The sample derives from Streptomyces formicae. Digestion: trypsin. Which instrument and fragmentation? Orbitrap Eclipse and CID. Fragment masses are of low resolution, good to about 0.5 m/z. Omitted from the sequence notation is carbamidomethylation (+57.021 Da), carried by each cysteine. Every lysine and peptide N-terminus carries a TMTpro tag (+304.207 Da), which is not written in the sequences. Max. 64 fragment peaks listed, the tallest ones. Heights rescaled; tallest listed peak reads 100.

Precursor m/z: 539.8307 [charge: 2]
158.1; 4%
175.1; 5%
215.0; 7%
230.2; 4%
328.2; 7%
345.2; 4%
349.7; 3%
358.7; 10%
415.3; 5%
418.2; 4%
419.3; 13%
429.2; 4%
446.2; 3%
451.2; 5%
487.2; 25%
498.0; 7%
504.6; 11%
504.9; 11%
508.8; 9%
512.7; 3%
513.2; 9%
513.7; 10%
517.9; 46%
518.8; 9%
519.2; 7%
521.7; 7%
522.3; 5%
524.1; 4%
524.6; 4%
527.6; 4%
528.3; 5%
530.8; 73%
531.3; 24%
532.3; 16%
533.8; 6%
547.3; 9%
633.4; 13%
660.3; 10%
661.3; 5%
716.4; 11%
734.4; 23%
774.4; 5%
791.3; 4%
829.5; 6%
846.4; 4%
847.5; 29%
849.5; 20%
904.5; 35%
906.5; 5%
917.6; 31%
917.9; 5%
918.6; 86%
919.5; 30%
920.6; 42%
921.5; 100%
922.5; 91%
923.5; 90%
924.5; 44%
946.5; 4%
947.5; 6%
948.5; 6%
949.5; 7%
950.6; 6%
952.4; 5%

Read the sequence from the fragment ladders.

Neutral mass 1077.647 Da (precursor m/z 539.8307, 2+).

y ladder from the C-terminus, baseline water + proton = 19.018:
y1 175.1: +156.1 = R
y3 345.2: +170.1 = a gap that fits A + V, or G + L/I (order open)
y5 547.3: +202.1 = a gap that fits A + M, or D + S, or T + T (order open)
y6 660.3: +113.0 = L/I
Intact peptide (MH+) less the final y ion: 418.4 = N with the terminal +304.21

b series, reading in from the N-terminus, initial value a proton (1.007):
b1 419.3: +418.3 = N with the terminal +304.21
b2 532.3: +113.0 = L/I
b3 633.4: +101.1 = T
b4 734.4: +101.0 = T
b5 847.5: +113.1 = L/I
b6 904.5: +57.0 = G
Beyond the last b ion, up to the whole peptide (MH+, less water): 156.1 = R

It matches NITTLGR, which is 1077.647 Da by calculation. The masses do not tell L from I, so that choice is not read from the ladders.

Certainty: 0.99
Annotated peaks:
ion	m/z
y1	175.1
y3	345.2
y5	547.3
y6	660.3
b1	419.3
b2	532.3
b3	633.4
b4	734.4
b5	847.5
b6	904.5
y1-NH3	158.1
y3-NH3	328.2
y4-NH3	429.2
b4-H2O	716.4
b5-H2O	829.5
prec-H2O++	530.8
y6 iso1	661.3